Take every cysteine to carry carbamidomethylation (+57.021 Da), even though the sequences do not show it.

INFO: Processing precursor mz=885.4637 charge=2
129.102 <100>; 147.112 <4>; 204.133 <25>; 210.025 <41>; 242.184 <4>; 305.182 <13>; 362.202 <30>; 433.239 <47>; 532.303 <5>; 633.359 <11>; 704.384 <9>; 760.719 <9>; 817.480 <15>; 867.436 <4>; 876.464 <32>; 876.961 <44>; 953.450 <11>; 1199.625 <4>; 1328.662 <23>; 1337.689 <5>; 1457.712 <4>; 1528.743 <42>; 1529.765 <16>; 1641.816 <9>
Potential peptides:
- KLAEEN[Ammonia-loss]GIDLATVAGTGK (prob. 0.70)
- other (prob. 0.30)
Neutral mass: 1768.913 Da
Peak assignments:
129.102 <100> <y1-H2O>; 147.112 <4> <y1>; 204.133 <25> <y2>; 210.025 <41> <?>; 242.184 <4> <b2>; 305.182 <13> <y3>; 362.202 <30> <y4>; 433.239 <47> <y5>; 532.303 <5> <y6>; 633.359 <11> <y7>; 704.384 <9> <y8>; 760.719 <9> <?>; 817.480 <15> <y9>; 867.436 <4> <?>; 876.464 <32> <precursor-H2O^2+>; 876.961 <44> <precursor-NH3^2+>; 953.450 <11> <b9>; 1199.625 <4> <y13>; 1328.662 <23> <y14>; 1337.689 <5> <b13>; 1457.712 <4> <y15>; 1528.743 <42> <y16>; 1529.765 <16> <?>; 1641.816 <9> <y17>

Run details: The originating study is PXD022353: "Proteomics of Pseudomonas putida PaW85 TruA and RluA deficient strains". Species sampled: Pseudomonas putida KT2440. The sample: strain: PaW85 (KT2440 isogenic); material: whole cells; genotype: wild type; medium: M9 glucose + casamino acids; time: mid-log phase. Protease used: trypsin. The instrument used was LTQ Orbitrap XL.